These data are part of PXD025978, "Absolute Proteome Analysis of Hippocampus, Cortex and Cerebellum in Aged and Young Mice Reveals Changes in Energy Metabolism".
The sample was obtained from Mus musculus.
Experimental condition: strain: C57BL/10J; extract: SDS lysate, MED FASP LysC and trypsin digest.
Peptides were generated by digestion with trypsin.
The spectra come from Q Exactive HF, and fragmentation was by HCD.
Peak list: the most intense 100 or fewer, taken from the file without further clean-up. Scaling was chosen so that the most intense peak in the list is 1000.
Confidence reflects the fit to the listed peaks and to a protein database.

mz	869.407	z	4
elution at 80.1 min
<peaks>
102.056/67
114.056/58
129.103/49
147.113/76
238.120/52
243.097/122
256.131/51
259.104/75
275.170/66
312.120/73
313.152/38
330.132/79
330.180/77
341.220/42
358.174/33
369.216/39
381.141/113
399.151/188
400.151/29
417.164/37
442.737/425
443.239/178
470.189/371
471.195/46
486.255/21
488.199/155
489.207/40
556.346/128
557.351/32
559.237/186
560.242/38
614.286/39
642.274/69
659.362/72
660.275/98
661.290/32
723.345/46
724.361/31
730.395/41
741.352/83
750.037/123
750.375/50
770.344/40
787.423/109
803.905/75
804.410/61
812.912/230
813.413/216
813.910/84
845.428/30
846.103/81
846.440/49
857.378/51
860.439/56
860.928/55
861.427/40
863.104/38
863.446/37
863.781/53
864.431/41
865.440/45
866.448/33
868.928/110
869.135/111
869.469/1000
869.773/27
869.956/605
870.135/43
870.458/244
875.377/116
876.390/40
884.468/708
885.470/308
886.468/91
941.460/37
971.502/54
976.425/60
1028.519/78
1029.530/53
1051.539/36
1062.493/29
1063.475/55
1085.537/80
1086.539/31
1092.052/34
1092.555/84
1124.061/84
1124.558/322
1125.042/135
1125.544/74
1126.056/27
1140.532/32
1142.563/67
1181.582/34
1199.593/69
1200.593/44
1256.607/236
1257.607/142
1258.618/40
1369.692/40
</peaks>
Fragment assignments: y1 +K (147.113); y3 +GA (275.170); y6 +PAL (556.346); y7 +C (659.362); y7++ (330.180); y8 +A (730.395); y9 +G (787.423); y10 +P (884.468); y10++ (442.737); y11 +S (971.502); y11++ (486.255); y12 +G (1028.519); y13 +G (1085.537); y14 +G (1142.563); y15 +G (1199.593); y16 +G (1256.607); y17 +L (1369.692); y20++ +PSA (812.912); y23++ +GAE (941.460); b1 +(+42.01)-A (114.056); b2 +E (243.097); b3 +S (330.132); b4 +S (417.164); b5 +A (488.199); b6 +A (559.237); b7 +T (660.275); b9 +QS (875.377); y1-H2O (129.103); y14-H2O (1124.558); y15-H2O (1181.582); y20-H2O++ (803.905); b3-H2O (312.120); b4-H2O (399.151); b5-H2O (470.189); b7-H2O (642.274); b8-H2O (770.344); b9-H2O (857.378); b12-H2O (1140.532); internal PSA-H2O (238.120); internal PSA (256.131); internal GGGS (259.104); internal QSP (313.152); internal PSAL (369.216); immonium E (102.056); b4-H2O M+1 (400.151); y10++ M+1 (443.239); b5-H2O M+1 (471.195); y6 M+1 (557.351); b6 M+1 (560.242); y20-H2O++ M+1 (804.410); y20++ M+1 (813.413); y20++ M+2 (813.910); y10 M+1 (885.470); y10 M+2 (886.468); y12 M+1 (1029.530); y13 M+1 (1086.539); y15 M+1 (1200.593); y16 M+1 (1257.607); y16 M+2 (1258.618)
What it could be:
- (+42.01)-AESSAATQSPSVSSSSSGAEPSALGGGGGSPGACPALGAK | almost certain
Modified residues: acetylation on the N-terminus
Formula: C140H228N42O59S
Calculated mass: 3473.5852 Da
Backbone bonds with an ion: 24 of 39
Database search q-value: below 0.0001
Taxon: Mus musculus